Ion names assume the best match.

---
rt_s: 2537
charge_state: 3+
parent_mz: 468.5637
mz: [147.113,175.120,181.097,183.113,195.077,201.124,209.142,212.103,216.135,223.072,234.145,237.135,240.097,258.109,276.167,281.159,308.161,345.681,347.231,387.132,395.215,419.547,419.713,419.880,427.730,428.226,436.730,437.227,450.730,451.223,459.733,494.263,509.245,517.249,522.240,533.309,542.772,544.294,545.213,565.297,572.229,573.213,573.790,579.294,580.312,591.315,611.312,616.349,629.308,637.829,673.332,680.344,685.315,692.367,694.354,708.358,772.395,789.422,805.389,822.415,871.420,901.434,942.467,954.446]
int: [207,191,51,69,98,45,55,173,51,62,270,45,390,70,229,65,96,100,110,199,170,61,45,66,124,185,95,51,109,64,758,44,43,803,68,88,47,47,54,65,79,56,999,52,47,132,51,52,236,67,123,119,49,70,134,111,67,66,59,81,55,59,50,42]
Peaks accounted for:
y1+ +R 175.120
y2+ +T 276.167
y4++ +RE 281.159
y5++ +E 345.681
y6+ +V 789.422
y6++ 395.215
y7++ +E 459.733
y8++ +D 517.249
y9++ +L 573.790
y10++ +Q 637.829
b2+ +EQ 258.109
y5-NH3+ 673.332
y6-NH3+ 772.395
y7-NH3+ 901.434
y7-H2O++ 450.730
y7-NH3++ 451.223
y10-NH3++ 629.308
b2-H2O+ 240.097
Peptide candidates:
- EQLDEVERETR [0.99]
PTMs: none; Theoretical neutral mass: 1402.6688 Da; Bond coverage: 9 of 10; From protein: Intersectin-1 (Itsn1, Q9Z0R4); Residues: 583-593; Organism: Mus musculus

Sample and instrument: Sample: Mus musculus. Enzyme: trypsin. The measurements used Orbitrap Exploris 480 as the mass spectrometer and HCD for fragmentation.